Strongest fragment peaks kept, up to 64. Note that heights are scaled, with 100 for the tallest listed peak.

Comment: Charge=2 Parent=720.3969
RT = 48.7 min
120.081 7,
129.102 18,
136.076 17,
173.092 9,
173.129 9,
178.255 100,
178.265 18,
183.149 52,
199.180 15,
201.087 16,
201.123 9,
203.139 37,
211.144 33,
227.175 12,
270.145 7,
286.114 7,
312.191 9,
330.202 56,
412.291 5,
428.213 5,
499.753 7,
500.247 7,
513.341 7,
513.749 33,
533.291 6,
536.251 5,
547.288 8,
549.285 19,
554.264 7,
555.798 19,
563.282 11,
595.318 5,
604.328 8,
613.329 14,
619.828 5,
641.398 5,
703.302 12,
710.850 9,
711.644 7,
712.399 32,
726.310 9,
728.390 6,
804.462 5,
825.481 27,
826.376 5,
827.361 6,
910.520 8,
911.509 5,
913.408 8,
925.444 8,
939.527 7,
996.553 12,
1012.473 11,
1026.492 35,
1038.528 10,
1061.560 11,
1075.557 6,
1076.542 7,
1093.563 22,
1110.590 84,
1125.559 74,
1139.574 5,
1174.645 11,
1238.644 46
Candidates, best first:
* AENGKLVINGNPIT (confidence 0.99)
Modified residues: none | Calculated monoisotopic mass: 1438.7780 Da | Precursor mass error: +0.9 ppm | Share of listed intensity explained: 32% | Residues the ladder does not order: A1-E2, N3-K5, I13-T14
Annotated peaks:
120.081 7 none,
129.102 18 none,
136.076 17 none,
173.092 9 a2,
173.129 9 none,
178.255 100 none,
178.265 18 none,
183.149 52 none,
199.180 15 none,
201.087 16 b2,
201.123 9 none,
203.139 37 none,
211.144 33 none,
227.175 12 none,
270.145 7 none,
286.114 7 int. NGN,
312.191 9 y3-H2O,
330.202 56 y3,
412.291 5 none,
428.213 5 none,
499.753 7 none,
500.247 7 b5,
513.341 7 none,
513.749 33 none,
533.291 6 none,
536.251 5 none,
547.288 8 b11-NH3 2+,
549.285 19 none,
554.264 7 none,
555.798 19 b11 2+,
563.282 11 none,
595.318 5 b6-H2O,
604.328 8 b12 2+,
613.329 14 b6,
619.828 5 none,
641.398 5 none,
703.302 12 none,
710.850 9 none,
711.644 7 none,
712.399 32 b7,
726.310 9 none,
728.390 6 y7,
804.462 5 none,
825.481 27 b8,
826.376 5 none,
827.361 6 none,
910.520 8 none,
911.509 5 none,
913.408 8 none,
925.444 8 none,
939.527 7 b9,
996.553 12 b10,
1012.473 11 none,
1026.492 35 none,
1038.528 10 none,
1061.560 11 none,
1075.557 6 none,
1076.542 7 none,
1093.563 22 b11-NH3,
1110.590 84 b11,
1125.559 74 none,
1139.574 5 none,
1174.645 11 none,
1238.644 46 none

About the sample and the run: organism=Homo sapiens. Experimental condition: material: brain tumor tissue; clinical group: medulloblastoma; extract: HLA class II immunoprecipitation (Tü39 and L243). Enzyme field: none; sample not digested. Instrument: Orbitrap Fusion Lumos (fragmentation by HCD).